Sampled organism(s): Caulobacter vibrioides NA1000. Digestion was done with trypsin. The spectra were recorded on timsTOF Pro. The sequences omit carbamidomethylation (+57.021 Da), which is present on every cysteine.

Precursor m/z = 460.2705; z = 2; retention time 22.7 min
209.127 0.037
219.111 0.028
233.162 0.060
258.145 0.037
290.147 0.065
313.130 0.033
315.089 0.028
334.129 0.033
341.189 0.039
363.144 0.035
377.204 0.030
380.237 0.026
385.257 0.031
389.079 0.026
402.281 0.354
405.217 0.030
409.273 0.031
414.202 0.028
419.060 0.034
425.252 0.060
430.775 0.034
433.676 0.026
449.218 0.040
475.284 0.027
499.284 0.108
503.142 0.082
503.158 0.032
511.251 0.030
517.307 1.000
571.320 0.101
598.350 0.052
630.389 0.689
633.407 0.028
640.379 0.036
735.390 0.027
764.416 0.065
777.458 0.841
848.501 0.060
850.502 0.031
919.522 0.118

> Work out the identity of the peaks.
y4+ = 517.31, y5+ = 630.39, y6+ = 777.46, y7+ = 848.50, b3+ = 290.15, AF internal = 219.11

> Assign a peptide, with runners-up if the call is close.
AAFLTQIR (secure, 98%)

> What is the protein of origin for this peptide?
MA superfamily peptidase (CCNA_01122, A0A0H3C6I6), residues 314 to 321.